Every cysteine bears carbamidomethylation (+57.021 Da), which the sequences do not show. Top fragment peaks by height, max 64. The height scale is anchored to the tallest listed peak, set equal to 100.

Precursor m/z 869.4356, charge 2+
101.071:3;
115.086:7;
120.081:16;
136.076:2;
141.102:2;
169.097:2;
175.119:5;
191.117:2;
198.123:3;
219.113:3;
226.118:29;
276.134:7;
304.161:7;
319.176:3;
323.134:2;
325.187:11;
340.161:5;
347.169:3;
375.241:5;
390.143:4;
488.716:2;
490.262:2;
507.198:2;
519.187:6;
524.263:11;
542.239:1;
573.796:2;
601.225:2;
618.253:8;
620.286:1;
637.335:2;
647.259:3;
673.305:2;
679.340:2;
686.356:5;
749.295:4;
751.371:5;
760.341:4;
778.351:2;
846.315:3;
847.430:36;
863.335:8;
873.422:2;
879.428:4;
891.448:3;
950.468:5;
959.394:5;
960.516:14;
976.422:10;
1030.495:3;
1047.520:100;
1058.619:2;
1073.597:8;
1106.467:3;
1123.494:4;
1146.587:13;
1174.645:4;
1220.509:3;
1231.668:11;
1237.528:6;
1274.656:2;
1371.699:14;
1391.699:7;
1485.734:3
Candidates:
1. FAGACGTIIPAFLDER	0.99
Backbone bonds with an ion: 11 of 15 | Precursor neutral mass: 1736.857 Da | Residues whose order the peaks leave open: F1-A2, P10-A11, F12-D14
What each peak is: imm F at 120.08 | y1 at 175.12 | a2 at 191.12 | b2 at 219.11 | b3 at 276.13 | y2 at 304.16 | a4 at 319.18 | b4 at 347.17 | b5 at 507.20 | b7-H2O at 647.26 | y5 at 679.34 | y14-H2O²⁺ at 751.37 | b8-H2O at 760.34 | b8 at 778.35 | y7 at 847.43 | b9-H2O at 873.42 | y8 at 960.52 | y9 at 1073.60 | y10 at 1174.65 | y11 at 1231.67 | y12 at 1391.70
Probably mixed in: M[+15.9949]NQEVMNLFNPQVPAQNFDSIR, charge 3, m/z 870.08; its peaks: b3 at 390.14 | y4 at 490.26 | b4 at 519.19 | b5 at 618.25 | b6 at 749.30 | b7 at 863.34 | y7 at 879.43 | y8 at 950.47 | b8 at 976.42 | y9 at 1047.52 | b9 at 1123.49 | y10 at 1146.59 | b10 at 1237.53 | y12 at 1371.70 | y13 at 1485.73

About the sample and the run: The proteins were cleaved with trypsin. MS2 spectra: HCD, acquired on Orbitrap Exploris 480.